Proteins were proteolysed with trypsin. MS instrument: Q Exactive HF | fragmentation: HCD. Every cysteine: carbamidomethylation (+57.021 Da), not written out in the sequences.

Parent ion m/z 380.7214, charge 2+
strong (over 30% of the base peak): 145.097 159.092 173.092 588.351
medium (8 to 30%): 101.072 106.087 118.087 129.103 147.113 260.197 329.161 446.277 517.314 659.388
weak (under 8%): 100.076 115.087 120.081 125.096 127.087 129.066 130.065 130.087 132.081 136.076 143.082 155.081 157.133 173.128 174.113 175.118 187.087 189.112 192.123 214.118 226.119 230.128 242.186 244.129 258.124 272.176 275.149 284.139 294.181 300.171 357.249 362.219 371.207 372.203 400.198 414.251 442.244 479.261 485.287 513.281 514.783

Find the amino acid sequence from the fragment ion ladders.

The precursor is at m/z 380.7214, its charge is 2+, and its neutral mass is 759.428 Da.

y ions read from the C-terminal end; the starting point is water plus a proton (19.018):
y1 147.113: +128.095 = K
y2 260.197: +113.084 = L/I
y3 446.277: +186.080 = W
y4 517.314: +71.037 = A
y5 588.351: +71.037 = A
y6 659.388: +71.037 = A
Subtracting the last y ion from MH+: 101.05 = T

b series, N-terminal residue first, counted from a proton (1.007):
b2 173.092: +172.085 = a gap that could be A + T
b3 244.129: +71.037 = A

Peptide: TAAAWLK | calculated mass: 759.428 Da. Caveat: nothing in these steps tells L from I.

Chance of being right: 99%
Ion assignments:
| m/z | ion |
|---|---|
| 115.087 | internal AA-CO |
| 129.103 | y1-H2O |
| 130.087 | y1-NH3 |
| 143.082 | internal AA |
| 145.097 | a2 |
| 147.113 | y1 |
| 155.081 | b2-H2O |
| 159.092 | immonium W |
| 173.092 | b2 |
| 214.118 | internal AAA |
| 226.119 | b3-H2O |
| 230.128 | internal AW-CO |
| 242.186 | y2-H2O |
| 244.129 | b3 |
| 258.124 | internal AW |
| 260.197 | y2 |
| 272.176 | internal WL-CO |
| 300.171 | internal WL |
| 329.161 | internal AAW |
| 371.207 | internal AWL |
| 400.198 | internal AAAW |
| 442.244 | internal AAWL |
| 446.277 | y3 |
| 517.314 | y4 |
| 588.351 | y5 |
| 659.388 | y6 |